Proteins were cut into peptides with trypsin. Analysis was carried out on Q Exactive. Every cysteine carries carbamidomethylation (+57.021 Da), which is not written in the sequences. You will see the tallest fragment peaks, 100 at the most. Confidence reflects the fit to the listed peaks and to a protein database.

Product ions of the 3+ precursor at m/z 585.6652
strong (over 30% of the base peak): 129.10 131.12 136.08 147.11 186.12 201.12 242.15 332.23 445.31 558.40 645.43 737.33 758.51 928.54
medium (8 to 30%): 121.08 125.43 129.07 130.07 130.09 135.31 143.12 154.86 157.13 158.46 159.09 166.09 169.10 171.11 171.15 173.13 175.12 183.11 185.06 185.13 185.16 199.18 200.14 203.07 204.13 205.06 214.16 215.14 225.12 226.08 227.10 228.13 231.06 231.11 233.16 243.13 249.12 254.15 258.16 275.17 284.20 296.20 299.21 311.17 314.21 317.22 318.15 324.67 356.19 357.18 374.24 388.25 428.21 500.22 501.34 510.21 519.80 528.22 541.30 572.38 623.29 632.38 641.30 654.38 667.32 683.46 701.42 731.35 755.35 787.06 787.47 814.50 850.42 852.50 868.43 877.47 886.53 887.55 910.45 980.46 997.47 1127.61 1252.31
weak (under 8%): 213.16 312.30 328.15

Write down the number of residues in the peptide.
15 residues.

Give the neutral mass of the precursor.
A neutral mass of 1753.974 Da follows from (m/z − 1.00728) × 3.

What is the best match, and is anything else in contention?
EFNHINLELSLLGKK - 0.99

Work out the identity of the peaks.
129.10 y1-H2O
130.09 y1-NH3
147.11 y1
249.12 a2
284.20 int(LLG)
296.20 int(LSL-H2O)
299.21 int(LGK)
314.21 int(LSL)
332.23 y3
357.18 int(NLE)
445.31 y4
500.22 a4
510.21 b4-H2O
528.22 b4
558.40 y5
623.29 b5-H2O
641.30 b5
645.43 y6
737.33 b6-H2O
755.35 b6
758.51 y7
850.42 b7-H2O
868.43 b7
887.55 y8
997.47 b8
Likely also present: IQNLEALLQK (2+), giving b2 242.15, y2 275.17, b3 356.19, y3 388.25, y4 501.34, y5 572.38, y6 701.42, y7 814.50, y8 928.54